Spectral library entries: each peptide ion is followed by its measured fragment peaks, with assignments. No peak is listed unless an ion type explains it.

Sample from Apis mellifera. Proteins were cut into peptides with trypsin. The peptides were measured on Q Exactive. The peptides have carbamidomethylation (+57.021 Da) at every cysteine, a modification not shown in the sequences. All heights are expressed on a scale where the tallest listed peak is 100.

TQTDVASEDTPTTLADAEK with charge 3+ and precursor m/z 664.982
129.102 70 y1-H2O
130.087 18 y1-NH3
147.113 48 y1
212.101 18 b2-H2O
213.087 49 b2-NH3
230.114 52 b2
258.146 25 y2-H2O
347.192 20 y3
446.186 21 b4
527.246 19 b5-H2O
533.263 19 y5
646.341 38 y6
747.381 73 y7
848.422 36 y8
945.482 100 y9
Conf.: secure

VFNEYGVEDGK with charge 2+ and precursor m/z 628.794
120.081 100 F immonium
129.102 53 y1-H2O
130.087 17 y1-NH3
136.076 28 Y immonium
147.113 37 y1
204.134 28 y2
219.149 49 a2
247.144 13 b2
319.161 24 y3
430.193 17 y4-H2O
448.204 28 y4
604.294 49 y6
767.358 49 y7
896.394 13 y8
1010.451 25 y9
Conf.: secure